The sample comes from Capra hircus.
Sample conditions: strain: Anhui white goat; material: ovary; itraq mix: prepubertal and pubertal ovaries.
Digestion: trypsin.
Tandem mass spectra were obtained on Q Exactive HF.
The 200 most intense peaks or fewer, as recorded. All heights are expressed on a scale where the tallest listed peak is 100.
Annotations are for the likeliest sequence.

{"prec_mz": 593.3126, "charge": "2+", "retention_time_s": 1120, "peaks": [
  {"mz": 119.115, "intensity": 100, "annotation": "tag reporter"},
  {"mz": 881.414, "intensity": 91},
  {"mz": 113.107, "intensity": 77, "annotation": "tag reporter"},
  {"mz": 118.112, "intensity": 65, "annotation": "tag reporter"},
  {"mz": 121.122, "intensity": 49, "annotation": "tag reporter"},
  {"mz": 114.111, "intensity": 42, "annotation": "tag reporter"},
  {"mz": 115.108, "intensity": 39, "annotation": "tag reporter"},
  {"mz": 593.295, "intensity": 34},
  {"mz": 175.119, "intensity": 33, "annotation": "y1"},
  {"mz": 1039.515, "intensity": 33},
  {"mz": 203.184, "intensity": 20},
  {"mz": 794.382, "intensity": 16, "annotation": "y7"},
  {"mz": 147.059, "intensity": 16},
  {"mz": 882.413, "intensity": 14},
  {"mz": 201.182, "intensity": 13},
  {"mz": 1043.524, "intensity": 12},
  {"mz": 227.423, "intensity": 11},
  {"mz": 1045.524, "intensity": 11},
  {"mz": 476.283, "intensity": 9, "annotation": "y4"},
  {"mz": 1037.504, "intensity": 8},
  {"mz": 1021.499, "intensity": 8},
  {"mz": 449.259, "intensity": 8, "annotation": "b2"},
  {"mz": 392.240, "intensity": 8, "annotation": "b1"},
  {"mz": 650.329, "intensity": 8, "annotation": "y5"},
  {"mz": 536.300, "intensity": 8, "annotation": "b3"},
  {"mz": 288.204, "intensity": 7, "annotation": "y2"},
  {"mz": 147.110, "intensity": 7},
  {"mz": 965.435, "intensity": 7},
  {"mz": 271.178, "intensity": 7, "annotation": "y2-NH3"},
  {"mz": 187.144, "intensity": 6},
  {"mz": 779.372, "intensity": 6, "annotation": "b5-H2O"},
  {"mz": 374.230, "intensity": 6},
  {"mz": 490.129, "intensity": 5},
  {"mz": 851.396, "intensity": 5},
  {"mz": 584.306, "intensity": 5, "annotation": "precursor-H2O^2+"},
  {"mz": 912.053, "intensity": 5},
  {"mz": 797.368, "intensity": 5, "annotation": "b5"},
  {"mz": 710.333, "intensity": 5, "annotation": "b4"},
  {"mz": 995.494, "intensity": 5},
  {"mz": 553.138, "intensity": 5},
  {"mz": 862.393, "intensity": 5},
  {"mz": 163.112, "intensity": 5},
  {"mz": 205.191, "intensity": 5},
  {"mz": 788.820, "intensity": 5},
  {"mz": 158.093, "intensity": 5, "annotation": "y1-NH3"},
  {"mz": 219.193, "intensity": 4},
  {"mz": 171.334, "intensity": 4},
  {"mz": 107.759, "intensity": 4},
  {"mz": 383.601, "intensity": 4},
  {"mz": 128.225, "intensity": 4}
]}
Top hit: [iTRAQ8plex]-SGSC[Propionamide]STIR, probable
PTMs: an iTRAQ 8-plex tag on the N-terminus and propionamide on C4
Elemental formula: C40[13C]7H84N15[15N]O17S
Monoisotopic mass: 1184.6126 Da
Error: -1.7 ppm
Matched intensity: 58%
Bond coverage: 7 of 7
Neutral mass: 1184.611 Da
Stretches of unproven order: none